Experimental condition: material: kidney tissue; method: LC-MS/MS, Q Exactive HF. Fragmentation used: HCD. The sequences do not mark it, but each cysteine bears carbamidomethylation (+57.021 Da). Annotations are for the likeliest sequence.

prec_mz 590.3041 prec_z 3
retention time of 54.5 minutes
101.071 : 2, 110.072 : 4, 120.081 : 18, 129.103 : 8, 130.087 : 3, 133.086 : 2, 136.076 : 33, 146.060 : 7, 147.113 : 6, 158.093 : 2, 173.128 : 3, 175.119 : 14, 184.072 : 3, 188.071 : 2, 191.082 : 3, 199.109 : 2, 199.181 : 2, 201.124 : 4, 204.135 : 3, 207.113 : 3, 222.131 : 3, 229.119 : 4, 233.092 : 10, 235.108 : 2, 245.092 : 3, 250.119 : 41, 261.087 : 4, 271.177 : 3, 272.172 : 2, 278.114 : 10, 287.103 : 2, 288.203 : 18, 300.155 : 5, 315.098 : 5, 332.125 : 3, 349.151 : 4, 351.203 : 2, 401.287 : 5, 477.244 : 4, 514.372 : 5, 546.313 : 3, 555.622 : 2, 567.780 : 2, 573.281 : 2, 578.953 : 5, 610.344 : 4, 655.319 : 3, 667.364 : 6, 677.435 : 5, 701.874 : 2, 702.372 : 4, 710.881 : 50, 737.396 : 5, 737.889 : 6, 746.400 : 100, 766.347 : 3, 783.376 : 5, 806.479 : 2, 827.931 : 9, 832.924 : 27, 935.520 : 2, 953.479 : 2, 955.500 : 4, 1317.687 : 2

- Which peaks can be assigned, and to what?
  175.119 -> y1 | 288.203 -> y2 | 401.287 -> y3 | 514.372 -> y4 | 677.435 -> y5 | 806.479 -> y6 | 935.520 -> y7 | 546.313 -> y8²⁺ | 610.344 -> y9²⁺ | 667.364 -> y10²⁺ | 710.881 -> y11²⁺ | 746.400 -> y12²⁺ | 827.931 -> y13²⁺ | 278.114 -> b2 | 349.151 -> b3 | 158.093 -> y1-NH3 | 271.177 -> y2-NH3 | 701.874 -> y11-H2O²⁺ | 702.372 -> y11-NH3²⁺ | 737.396 -> y12-H2O²⁺ | 737.889 -> y12-NH3²⁺ | 261.087 -> b2-NH3 | 332.125 -> b3-NH3 | 250.119 -> a2 | 207.113 -> YA-CO internal | 235.108 -> YA internal | 101.071 -> immonium Q | 136.076 -> immonium Y

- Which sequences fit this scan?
  NYASNQREEYLLLR
Probability correct: 0.99
Could also be: none close

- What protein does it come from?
  Ras GTPase-activating-like protein IQGAP1 (IQGAP1, P46940), residues 1011 to 1024.

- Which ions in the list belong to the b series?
  b2 and b3.

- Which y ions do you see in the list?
  y1, y2, y3, y4, y5, y6, y7, y8, y9, y10, y11, y12 and y13.

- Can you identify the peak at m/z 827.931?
  Ion y13²⁺ is the peak at m/z 827.931: the last 13 residues (YASNQREEYLLLR), charge 2+.